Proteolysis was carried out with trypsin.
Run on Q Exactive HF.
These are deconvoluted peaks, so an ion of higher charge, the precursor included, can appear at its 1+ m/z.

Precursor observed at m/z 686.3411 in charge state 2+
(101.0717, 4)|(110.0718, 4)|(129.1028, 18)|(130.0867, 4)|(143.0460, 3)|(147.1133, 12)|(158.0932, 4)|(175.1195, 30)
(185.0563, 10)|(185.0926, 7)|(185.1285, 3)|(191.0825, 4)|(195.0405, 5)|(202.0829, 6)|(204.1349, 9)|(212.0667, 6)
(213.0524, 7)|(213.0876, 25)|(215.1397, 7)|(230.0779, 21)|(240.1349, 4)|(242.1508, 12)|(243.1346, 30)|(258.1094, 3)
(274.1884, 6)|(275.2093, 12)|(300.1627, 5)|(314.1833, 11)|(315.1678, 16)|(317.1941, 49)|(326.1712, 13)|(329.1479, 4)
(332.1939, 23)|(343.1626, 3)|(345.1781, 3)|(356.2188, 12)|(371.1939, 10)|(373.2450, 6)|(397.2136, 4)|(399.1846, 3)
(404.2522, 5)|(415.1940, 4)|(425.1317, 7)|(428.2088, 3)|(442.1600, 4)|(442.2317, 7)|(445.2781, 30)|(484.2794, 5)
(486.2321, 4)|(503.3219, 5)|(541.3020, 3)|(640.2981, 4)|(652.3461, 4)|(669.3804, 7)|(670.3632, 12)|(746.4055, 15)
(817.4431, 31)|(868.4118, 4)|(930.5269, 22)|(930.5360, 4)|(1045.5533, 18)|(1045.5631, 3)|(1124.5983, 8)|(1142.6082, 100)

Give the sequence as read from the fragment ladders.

The precursor appears at m/z 686.3411 with charge 2+; its neutral mass is 1370.668 Da.

y series (read from the C-terminus; start 19.018, water plus a proton):
y1 147.1133: +128.0955 = K
y2 275.2093: +128.0960 = K
y3 404.2522: +129.0429 = E
y4 503.3219: +99.0697 = V
y6 746.4055: +243.0836 = a gap consistent with D + Q, or E + N, or G + W
y7 817.4431: +71.0376 = A
y8 930.5269: +113.0838 = L/I
y9 1045.5533: +115.0264 = D
y10 1142.6082: +97.0549 = P
How far from the last y ion to MH+? 229.07 = a gap consistent with D + N

b series, N-terminal end first, starting from the mass of a proton (1.007):
b2 230.0779: +229.0706 = a gap consistent with D + N
b4 442.1600: +212.0821 = a gap consistent with D + P

That gives [229.0706 Da]PDLA[243.0836 Da]VEKK; these steps do not settle the rest. L = Leu or Ile.

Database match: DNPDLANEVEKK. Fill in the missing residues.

The gap of 229.0706 is DN, calculated 229.070.
The gap of 243.0836 is NE, calculated 243.086.
Peptide mass: 1370.668 Da (calculated).

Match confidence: 0.99
Interpreted peaks: 129.1028 [y1-H2O+]; 130.0867 [y1-NH3+]; 147.1133 [y1+]; 202.0829 [a2+]; 212.0667 [b2-H2O+]; 213.0524 [b2-NH3+]; 230.0779 [b2+]; 275.2093 [y2+]; 326.1712 [int PDL]; 343.1626 [int NEV]; 404.2522 [y3+]; 425.1317 [b4-NH3+]; 442.1600 [b4+]; 503.3219 [y4+]; 640.2981 [int PDLANE]; 746.4055 [y6+]; 817.4431 [y7+]; 930.5269 [y8+]; 1045.5533 [y9+]; 1124.5983 [y10-H2O+]; 1142.6082 [y10+]